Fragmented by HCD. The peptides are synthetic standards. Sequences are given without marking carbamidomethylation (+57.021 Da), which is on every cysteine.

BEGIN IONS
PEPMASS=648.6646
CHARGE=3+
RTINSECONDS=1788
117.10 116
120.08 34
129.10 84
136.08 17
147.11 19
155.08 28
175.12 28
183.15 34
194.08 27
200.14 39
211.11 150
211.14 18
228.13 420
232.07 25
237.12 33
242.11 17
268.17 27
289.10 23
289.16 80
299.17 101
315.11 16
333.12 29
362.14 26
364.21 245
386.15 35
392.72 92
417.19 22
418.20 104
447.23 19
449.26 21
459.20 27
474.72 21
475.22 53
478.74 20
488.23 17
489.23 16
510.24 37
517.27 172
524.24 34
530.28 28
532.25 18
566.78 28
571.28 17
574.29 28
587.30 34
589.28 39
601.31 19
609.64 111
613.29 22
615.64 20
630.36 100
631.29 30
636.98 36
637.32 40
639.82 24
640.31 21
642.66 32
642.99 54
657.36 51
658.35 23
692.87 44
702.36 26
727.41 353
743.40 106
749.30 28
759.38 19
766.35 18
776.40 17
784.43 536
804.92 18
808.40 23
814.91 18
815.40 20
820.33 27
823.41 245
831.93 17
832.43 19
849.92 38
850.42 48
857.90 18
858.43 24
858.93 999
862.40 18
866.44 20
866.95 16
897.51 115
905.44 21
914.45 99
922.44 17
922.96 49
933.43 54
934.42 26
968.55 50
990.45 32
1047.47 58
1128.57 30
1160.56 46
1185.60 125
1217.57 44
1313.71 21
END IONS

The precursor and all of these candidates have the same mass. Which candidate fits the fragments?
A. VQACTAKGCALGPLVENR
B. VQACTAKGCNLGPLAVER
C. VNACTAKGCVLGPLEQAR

It's A: VQACTAKGCALGPLVENR.

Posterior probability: 99%
Ion assignments:
  155.08 internal-GP
  175.12 y1
  183.15 internal-PL-CO
  200.14 a2
  211.11 b2-NH3
  211.14 internal-PL
  228.13 b2
  232.07 internal-AC
  268.17 internal-LGP
  289.10 internal-GCA
  289.16 y2
  299.17 b3
  315.11 internal-ACT-H2O
  333.12 internal-ACT
  364.21 y6++
  392.72 y7++
  417.19 internal-AKGC
  418.20 y3
  449.26 y8++
  459.20 b4
  517.27 y4
  524.24 b10++
  615.64 y17+++
  630.36 y5
  631.29 b6
  642.66 parent-H2O+++
  642.99 parent-NH3+++
  657.36 y12++
  692.87 y13++
  727.41 y6
  743.40 y14++
  759.38 b7
  784.43 y7
  823.41 y15++
  849.92 y16-H2O++
  850.42 y16-NH3++
  858.93 y16++
  897.51 y8
  914.45 y17-NH3++
  922.96 y17++
  968.55 y9
  1047.47 b10
  1160.56 b11
  1185.60 y11
  1217.57 b12